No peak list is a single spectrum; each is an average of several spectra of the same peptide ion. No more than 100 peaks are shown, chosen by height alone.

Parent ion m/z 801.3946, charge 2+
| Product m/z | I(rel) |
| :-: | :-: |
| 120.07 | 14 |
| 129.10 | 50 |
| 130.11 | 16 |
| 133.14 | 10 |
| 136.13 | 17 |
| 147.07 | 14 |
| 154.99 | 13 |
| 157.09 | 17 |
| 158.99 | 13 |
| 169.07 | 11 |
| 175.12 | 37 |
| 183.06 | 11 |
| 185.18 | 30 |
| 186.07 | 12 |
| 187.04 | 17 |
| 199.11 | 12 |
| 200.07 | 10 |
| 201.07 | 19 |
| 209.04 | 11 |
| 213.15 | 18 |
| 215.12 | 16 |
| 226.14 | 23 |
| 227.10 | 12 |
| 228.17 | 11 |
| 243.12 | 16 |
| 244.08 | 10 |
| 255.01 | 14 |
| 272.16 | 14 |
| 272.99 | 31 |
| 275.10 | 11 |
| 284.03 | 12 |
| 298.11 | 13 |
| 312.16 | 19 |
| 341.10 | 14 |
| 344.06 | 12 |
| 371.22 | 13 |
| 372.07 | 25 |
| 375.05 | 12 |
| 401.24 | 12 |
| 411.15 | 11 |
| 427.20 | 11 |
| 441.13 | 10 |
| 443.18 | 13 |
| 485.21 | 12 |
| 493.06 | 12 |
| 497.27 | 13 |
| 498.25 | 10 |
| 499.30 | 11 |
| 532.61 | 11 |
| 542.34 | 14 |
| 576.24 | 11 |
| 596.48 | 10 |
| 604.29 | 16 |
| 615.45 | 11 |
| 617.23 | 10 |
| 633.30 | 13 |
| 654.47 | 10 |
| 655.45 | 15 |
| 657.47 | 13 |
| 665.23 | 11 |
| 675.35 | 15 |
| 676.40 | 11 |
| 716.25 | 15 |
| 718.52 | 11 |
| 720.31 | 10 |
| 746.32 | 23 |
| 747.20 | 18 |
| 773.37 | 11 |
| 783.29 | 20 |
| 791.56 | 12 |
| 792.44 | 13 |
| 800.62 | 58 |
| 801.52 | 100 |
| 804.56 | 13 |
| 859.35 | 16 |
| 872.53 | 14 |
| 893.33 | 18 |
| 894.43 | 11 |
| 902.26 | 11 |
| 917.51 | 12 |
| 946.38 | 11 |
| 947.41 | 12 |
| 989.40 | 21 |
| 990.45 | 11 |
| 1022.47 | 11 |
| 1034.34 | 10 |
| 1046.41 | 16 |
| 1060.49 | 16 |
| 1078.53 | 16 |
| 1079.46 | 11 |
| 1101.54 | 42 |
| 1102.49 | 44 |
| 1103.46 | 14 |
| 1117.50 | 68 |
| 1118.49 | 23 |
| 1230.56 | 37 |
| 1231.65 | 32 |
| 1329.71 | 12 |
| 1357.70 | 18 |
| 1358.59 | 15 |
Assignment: GSQVLGASWQEFHR
Confidence: near certain
Share of listed intensity explained: 27%
Cleavages seen: 9 of 13
Explained peaks: 1117.50 (y9+); 175.12 (y1+); 1230.56 (y10+); 1231.65 (y10+ M+1); 272.99 (b3+); 372.07 (b4+); 1118.49 (y9+ M+1); 989.40 (y7+); 312.16 (y2+); 157.09 (y1-H2O+); 1060.49 (y8+); 716.25 (y5+); 255.01 (b3-H2O+); 542.34 (b6+); 120.07 (imm F); 792.44 (parent-H2O++); 158.99 (imm W); 485.21 (b5+); 344.06 (a4+); 1329.71 (y11+); 902.26 (y6+); 990.45 (y7+ M+1)

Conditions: Biological source: Zea mays. The technique used to fragment the peptides was HCD. Low-resolution MS/MS; allow 0.5 m/z on fragment masses.